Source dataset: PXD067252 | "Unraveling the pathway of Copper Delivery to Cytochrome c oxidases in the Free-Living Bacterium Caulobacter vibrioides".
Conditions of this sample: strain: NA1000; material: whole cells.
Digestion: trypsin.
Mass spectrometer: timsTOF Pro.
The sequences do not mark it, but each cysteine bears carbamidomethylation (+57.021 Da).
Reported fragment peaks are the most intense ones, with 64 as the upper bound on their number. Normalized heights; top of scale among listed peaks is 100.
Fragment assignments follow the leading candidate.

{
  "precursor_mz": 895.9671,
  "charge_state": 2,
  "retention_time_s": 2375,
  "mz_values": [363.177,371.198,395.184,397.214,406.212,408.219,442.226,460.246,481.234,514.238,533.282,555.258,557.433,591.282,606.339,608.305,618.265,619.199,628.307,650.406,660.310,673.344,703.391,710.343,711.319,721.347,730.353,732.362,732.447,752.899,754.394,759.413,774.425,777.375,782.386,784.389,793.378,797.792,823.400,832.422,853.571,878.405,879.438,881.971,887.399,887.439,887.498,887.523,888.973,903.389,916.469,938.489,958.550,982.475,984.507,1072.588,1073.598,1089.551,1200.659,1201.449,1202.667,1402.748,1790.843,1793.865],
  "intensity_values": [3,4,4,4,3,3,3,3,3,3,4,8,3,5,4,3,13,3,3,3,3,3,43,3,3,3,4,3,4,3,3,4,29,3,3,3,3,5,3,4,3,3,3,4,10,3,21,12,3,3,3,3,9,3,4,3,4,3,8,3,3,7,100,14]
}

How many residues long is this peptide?
17 residues.

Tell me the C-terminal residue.
It is arginine (R).

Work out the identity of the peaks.
| m/z | ion |
|---|---|
| 606.339 | y5 |
| 703.391 | y6 |
| 774.425 | y7 |
| 887.498 | y8 |
| 958.550 | y9 |
| 1072.588 | y10 |
| 1200.659 | y11 |
| 1402.748 | y13 |
| 460.246 | b5 |
| 591.282 | b6 |
| 371.198 | b4-H2O |
| 442.226 | b5-H2O |
| 887.399 | b9-NH3 |
| 887.439 | p-NH3++ |

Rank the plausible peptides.
SSLTAMQNALAPQGFVR
Conf.: very strong, 99%